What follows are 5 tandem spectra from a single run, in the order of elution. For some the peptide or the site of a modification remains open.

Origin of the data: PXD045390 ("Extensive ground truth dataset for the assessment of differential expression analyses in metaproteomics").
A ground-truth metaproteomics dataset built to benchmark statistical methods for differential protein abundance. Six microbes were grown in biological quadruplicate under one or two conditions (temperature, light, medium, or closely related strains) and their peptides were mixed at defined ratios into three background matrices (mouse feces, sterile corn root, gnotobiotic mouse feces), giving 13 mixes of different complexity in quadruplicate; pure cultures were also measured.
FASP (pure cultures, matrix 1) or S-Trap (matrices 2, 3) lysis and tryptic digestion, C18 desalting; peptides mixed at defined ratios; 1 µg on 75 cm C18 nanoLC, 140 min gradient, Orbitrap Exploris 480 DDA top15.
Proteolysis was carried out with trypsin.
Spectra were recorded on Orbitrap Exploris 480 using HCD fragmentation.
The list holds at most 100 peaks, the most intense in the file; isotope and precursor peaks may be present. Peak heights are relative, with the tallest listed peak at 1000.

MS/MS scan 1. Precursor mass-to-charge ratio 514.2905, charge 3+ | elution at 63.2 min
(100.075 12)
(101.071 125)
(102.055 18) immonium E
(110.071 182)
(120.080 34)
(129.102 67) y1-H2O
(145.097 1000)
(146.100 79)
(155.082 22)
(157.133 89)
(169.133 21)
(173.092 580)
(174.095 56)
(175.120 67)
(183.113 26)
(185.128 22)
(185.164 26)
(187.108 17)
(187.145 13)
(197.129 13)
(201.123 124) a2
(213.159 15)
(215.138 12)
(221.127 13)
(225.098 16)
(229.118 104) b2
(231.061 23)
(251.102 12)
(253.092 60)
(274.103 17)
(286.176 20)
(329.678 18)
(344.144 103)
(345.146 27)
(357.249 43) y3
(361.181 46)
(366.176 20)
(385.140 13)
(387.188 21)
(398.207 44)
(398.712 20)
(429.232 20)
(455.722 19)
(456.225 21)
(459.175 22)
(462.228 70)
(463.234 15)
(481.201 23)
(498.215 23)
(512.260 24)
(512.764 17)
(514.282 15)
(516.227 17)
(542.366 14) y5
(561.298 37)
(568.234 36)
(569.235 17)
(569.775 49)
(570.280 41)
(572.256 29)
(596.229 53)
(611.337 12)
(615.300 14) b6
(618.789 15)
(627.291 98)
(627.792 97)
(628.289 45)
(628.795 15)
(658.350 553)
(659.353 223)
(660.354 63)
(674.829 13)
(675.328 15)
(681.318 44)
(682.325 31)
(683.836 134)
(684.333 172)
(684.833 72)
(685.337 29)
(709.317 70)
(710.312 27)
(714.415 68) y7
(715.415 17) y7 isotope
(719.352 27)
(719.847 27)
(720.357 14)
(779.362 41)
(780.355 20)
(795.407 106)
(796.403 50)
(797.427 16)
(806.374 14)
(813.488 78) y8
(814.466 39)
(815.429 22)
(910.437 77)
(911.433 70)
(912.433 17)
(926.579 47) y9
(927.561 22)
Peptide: VEGDTIIVGN[Deamidated]GKPIK (75%)

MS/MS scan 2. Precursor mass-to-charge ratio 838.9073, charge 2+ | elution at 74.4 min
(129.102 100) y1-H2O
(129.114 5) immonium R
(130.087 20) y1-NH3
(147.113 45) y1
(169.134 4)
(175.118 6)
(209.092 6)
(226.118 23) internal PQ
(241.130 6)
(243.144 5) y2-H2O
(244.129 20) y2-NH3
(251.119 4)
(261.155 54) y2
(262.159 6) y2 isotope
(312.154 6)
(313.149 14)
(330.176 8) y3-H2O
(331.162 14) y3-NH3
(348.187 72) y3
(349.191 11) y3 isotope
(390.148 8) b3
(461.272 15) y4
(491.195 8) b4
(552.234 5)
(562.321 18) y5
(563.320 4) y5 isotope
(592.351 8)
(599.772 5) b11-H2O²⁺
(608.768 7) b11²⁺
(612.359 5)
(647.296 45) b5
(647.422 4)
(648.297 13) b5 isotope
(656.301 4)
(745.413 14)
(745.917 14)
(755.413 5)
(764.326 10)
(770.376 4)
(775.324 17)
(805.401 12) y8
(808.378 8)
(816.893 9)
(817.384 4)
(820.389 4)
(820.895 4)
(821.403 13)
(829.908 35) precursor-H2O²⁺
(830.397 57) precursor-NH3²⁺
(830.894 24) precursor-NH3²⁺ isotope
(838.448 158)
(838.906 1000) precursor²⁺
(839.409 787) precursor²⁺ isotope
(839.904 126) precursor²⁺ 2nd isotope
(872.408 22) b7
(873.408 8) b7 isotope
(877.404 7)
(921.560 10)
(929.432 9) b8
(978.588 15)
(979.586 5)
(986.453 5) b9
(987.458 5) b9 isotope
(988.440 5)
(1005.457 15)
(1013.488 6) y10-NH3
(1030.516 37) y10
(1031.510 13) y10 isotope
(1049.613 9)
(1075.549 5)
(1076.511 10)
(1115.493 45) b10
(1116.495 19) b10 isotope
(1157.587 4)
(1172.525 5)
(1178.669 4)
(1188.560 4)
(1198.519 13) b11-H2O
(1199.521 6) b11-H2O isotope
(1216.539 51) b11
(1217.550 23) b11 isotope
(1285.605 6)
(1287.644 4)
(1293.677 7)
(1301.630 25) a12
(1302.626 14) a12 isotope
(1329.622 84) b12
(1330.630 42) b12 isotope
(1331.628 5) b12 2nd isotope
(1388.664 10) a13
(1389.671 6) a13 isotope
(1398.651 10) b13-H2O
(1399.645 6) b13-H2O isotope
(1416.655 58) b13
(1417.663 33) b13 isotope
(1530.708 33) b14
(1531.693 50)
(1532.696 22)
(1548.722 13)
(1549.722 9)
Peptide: C[Pyro-carbamidomethyl]FVTRPQGGETLSNK (70%)

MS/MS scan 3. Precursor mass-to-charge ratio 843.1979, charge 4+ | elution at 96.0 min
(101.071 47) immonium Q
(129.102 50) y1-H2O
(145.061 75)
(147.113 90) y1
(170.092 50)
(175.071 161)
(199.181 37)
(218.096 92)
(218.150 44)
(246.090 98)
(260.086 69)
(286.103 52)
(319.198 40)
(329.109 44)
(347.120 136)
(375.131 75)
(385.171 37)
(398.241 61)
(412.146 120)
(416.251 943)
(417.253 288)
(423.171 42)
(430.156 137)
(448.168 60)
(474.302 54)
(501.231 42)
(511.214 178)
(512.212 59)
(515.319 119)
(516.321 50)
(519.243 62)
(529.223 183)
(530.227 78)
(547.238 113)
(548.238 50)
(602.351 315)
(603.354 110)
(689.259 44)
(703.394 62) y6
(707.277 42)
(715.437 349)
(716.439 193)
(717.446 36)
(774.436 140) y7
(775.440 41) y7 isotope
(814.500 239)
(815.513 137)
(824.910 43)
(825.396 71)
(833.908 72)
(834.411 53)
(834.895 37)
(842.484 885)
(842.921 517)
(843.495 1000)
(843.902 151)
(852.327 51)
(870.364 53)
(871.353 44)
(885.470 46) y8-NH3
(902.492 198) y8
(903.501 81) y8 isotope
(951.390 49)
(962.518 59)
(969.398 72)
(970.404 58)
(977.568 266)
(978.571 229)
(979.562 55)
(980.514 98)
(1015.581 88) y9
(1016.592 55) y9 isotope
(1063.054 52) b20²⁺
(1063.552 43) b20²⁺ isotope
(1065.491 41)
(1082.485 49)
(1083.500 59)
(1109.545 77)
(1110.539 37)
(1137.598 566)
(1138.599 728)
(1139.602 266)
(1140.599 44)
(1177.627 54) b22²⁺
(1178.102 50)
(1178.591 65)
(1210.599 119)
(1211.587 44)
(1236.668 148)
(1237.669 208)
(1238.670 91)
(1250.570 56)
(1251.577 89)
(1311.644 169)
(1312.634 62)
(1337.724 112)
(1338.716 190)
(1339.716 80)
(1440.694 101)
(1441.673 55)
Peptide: IKDDKLATIVQTHAAGPYSDTQIQADIQSIK with an M+1 precursor (80%) or IKDDKLATIVQTHAAGPYSDTQ[Deamidated]IQADIQSIK (5%)

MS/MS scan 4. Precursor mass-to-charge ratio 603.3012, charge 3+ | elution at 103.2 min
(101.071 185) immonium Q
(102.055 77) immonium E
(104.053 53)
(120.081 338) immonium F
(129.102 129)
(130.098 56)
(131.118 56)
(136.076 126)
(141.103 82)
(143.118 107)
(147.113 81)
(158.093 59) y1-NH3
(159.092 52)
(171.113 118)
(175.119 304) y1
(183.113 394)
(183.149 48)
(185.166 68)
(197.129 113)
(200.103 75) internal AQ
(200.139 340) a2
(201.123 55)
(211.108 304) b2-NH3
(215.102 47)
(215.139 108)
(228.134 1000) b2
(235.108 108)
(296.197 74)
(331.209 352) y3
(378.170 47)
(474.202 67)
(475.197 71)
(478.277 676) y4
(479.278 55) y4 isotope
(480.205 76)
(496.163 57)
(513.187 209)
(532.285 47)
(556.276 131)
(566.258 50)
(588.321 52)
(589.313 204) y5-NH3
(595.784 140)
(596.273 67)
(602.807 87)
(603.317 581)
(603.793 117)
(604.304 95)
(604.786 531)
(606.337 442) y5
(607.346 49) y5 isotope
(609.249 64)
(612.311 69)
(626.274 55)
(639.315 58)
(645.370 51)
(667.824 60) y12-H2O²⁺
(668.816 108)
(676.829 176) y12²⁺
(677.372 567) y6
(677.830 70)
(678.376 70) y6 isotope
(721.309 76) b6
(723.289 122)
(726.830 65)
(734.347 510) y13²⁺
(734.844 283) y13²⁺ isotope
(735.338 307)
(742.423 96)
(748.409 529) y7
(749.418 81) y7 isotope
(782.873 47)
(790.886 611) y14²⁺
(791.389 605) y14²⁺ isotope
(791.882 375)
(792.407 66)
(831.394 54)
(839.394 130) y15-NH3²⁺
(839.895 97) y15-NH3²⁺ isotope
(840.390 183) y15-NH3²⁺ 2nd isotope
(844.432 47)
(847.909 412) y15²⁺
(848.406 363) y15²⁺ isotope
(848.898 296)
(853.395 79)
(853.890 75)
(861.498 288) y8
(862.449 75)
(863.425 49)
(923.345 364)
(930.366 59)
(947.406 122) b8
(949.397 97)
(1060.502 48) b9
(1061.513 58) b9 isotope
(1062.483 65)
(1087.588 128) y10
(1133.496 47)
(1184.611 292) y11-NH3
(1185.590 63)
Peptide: LNIDENPELAAQFGVR, carrying a sodium ion in place of a proton (+21.982 Da) at an undetermined site (90%)

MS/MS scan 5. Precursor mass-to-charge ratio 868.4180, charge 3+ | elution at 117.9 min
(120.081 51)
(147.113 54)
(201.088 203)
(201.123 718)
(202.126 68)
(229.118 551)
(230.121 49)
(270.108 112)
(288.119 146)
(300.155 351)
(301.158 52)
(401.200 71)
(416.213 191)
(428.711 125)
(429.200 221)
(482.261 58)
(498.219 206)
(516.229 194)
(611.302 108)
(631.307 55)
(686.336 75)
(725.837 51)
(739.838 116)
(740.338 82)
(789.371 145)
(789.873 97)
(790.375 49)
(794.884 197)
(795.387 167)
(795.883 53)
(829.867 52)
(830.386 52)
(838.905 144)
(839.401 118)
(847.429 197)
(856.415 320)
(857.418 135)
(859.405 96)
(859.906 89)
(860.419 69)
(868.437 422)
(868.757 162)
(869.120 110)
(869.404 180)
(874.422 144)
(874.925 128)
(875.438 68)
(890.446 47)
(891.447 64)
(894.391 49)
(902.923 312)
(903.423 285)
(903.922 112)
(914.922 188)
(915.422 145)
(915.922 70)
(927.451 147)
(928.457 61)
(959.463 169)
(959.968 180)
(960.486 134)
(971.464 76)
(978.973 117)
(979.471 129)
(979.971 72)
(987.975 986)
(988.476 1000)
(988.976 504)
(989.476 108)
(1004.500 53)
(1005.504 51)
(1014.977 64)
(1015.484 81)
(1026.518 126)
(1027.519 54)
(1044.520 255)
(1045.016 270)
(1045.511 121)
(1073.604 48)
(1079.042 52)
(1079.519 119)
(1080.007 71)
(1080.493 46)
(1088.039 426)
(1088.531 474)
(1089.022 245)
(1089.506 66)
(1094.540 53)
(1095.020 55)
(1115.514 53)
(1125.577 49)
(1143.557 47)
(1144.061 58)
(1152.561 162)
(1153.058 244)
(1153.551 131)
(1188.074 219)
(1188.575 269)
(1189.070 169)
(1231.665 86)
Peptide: no peptide assigned